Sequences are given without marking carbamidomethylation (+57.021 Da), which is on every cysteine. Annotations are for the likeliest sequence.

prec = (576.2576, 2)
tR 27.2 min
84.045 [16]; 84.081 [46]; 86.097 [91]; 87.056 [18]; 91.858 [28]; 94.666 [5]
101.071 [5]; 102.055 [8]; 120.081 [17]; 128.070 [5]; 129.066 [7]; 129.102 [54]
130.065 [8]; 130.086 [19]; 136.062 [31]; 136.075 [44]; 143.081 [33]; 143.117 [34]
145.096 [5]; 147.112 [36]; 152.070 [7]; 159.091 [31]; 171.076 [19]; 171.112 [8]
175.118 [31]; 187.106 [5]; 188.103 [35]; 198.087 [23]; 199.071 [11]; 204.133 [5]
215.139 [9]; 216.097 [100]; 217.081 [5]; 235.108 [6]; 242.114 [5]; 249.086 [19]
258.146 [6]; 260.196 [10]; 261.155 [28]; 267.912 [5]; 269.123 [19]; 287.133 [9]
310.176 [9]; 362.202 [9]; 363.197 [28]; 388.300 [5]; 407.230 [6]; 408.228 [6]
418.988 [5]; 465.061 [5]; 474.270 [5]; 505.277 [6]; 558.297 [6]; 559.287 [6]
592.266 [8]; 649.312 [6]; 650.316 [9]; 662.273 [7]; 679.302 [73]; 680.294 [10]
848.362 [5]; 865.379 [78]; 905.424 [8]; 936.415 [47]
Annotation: y1 at 175.118, y3 at 363.197, y5 at 592.266, y6 at 679.302, y7 at 865.379, y8 at 936.415, b2 at 216.097, b3 at 287.133, y6-NH3 at 662.273, b2-H2O at 198.087, b2-NH3 at 199.071, b3-H2O at 269.123, a1 at 87.056, a2 at 188.103, DT internal at 217.081, imm. W at 159.091
Rank 1: NTAWSNDTSR
Match probability: 99%
Mods: none
Formula: C46H70N16O19
Calculated monoisotopic mass: 1150.5003 Da
Mass error: +0.3 ppm
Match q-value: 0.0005
From protein: Protein PXR1 (PXR1, P53335)
Protein positions: 18-27
Order not shown by the fragments: N1-T2, N6-D7, T8-S9

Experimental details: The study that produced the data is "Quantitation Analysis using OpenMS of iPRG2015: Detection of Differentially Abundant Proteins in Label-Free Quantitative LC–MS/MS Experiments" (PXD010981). The biological material was derived from Saccharomyces cerevisiae. Protein digestion was performed with trypsin. Fragmentation: HCD; instrument: Q Exactive.